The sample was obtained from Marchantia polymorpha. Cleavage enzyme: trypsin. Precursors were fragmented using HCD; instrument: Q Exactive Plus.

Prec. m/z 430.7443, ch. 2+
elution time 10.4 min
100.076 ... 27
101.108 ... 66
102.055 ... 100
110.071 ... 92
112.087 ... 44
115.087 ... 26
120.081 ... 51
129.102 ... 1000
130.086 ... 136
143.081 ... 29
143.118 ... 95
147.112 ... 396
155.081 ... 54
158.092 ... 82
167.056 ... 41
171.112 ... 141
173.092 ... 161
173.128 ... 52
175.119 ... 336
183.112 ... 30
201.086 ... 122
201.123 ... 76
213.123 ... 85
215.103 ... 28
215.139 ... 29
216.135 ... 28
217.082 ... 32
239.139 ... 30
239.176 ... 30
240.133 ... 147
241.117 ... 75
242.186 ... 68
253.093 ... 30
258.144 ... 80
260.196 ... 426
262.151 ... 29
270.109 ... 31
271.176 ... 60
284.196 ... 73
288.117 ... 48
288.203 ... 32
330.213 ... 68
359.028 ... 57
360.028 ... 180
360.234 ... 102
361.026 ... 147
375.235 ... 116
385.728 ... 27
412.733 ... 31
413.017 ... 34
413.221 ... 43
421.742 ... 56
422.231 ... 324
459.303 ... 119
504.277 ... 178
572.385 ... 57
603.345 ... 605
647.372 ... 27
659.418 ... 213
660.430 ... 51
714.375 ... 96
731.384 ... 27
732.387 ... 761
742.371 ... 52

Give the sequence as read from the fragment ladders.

In neutral form, the 2+ precursor at m/z 430.7443 has a mass of 859.474 Da.

The y series goes from the C-terminus, and its starting value is water plus a proton (19.018):
y1 175.119: +156.101 = R
y2 288.203: +113.084 = L/I
y3 375.235: +87.032 = S
y4 504.277: +129.042 = E
y5 603.345: +99.068 = V
y6 732.387: +129.042 = E
Delta (MH+ - last y): 128.09 = K

KEVESLR, calculated mass 859.476 Da, is the peptide that was matched. These steps cannot tell L from I.

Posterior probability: 99%
Labelled peaks: 101.11 a1, 102.06 E immonium, 112.09 R-NH3 immonium, 158.09 y1-NH3, 175.12 y1, 240.13 b2-H2O, 241.12 b2-NH3, 258.14 b2, 271.18 y2-NH3, 288.20 y2, 375.24 y3, 421.74 prec-H2O 2+, 422.23 prec-NH3 2+, 504.28 y4, 603.35 y5, 714.38 y6-H2O, 732.39 y6